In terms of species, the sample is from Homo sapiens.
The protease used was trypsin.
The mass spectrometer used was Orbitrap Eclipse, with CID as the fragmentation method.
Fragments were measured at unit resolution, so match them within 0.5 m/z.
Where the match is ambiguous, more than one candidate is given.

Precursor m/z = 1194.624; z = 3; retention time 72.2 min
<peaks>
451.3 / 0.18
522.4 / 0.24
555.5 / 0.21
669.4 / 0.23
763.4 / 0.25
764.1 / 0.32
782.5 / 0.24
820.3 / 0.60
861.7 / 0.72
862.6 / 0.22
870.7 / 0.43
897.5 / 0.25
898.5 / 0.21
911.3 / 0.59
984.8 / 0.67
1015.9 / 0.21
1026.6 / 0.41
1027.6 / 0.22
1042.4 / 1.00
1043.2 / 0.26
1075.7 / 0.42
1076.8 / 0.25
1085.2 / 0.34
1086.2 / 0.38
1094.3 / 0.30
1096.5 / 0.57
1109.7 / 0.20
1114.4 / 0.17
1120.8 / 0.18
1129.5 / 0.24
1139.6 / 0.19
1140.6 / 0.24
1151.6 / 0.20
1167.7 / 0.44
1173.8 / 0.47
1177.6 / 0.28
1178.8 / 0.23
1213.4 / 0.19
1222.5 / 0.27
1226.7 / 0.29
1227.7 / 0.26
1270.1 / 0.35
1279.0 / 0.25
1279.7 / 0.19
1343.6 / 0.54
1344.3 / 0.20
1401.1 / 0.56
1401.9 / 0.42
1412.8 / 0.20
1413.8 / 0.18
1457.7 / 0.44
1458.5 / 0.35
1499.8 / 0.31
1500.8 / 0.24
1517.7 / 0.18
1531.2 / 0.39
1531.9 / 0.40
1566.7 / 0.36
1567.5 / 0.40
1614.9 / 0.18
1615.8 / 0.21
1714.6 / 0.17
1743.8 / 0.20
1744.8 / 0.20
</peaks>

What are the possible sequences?
[TMTpro]-K[TMTpro]QEDSVTELTVEDSGESLEDLM[Oxidation]AK[TMTpro]
Certainty: 0.99

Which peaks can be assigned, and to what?
y1 = 451.3, y2 = 522.4, y3 = 669.4, y4 = 782.5, y5 = 897.5, y6 = 1026.6, y7 = 1139.6, y8 = 1226.7, y10 = 1412.8, y11 = 1499.8, y12 = 1614.9, y13 = 1743.8, b4 = 1109.7, b4^2+ = 555.5, b8^2+ = 763.4, b9^2+ = 820.3, b10^2+ = 870.7, b12^2+ = 984.8, b13^2+ = 1042.4, b15^2+ = 1114.4, b16^2+ = 1178.8, b17^2+ = 1222.5, b18^2+ = 1279.0, b19^2+ = 1343.6, b20^2+ = 1401.1, b21^2+ = 1457.7, b22^2+ = 1531.2, b23^2+ = 1566.7, y6 M+1 = 1027.6, y8 M+1 = 1227.7, y10 M+1 = 1413.8, y11 M+1 = 1500.8, y12 M+1 = 1615.8, y13 M+1 = 1744.8